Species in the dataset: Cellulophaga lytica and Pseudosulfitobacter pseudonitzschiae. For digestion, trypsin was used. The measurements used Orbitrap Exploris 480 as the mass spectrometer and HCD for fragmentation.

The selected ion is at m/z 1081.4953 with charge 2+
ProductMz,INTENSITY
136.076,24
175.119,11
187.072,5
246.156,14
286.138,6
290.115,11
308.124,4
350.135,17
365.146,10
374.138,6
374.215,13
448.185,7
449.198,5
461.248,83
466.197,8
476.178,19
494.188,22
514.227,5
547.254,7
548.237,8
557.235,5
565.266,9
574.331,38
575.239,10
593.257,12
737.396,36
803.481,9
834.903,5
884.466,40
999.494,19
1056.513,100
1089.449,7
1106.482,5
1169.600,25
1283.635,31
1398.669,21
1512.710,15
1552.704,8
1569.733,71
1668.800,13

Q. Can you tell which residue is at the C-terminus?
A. R (arginine).

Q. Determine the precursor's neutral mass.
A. Multiplying (m/z − 1.00728) by 2 gives a neutral mass of 2160.976 Da.

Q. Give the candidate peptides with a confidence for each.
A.
1. GSYGEVGNDNLGDFYISQAR, 99%

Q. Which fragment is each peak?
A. 175.119 -> y1+ | 246.156 -> y2+ | 374.215 -> y3+ | 461.248 -> y4+ | 574.331 -> y5+ | 737.396 -> y6+ | 884.466 -> y7+ | 999.494 -> y8+ | 1056.513 -> y9+ | 1169.600 -> y10+ | 1283.635 -> y11+ | 1398.669 -> y12+ | 1512.710 -> y13+ | 1569.733 -> y14+ | 1668.800 -> y15+ | 834.903 -> y15++ | 308.124 -> b3+ | 365.146 -> b4+ | 494.188 -> b5+ | 593.257 -> b6+ | 1106.482 -> b11+ | 1552.704 -> y14-NH3+ | 290.115 -> b3-H2O+ | 476.178 -> b5-H2O+ | 1089.449 -> b11-NH3+ | 466.197 -> a5+ | 565.266 -> a6+ | 187.072 -> int GE | 286.138 -> int GEV | 350.135 -> int YGE | 136.076 -> Imm-Y

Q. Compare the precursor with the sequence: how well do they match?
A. Using the theoretical m/z of 1081.4929, one obtains an error of +2.2 ppm.

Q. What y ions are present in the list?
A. y1, y2, y3, y4, y5, y6, y7, y8, y9, y10, y11, y12, y13, y14 and y15.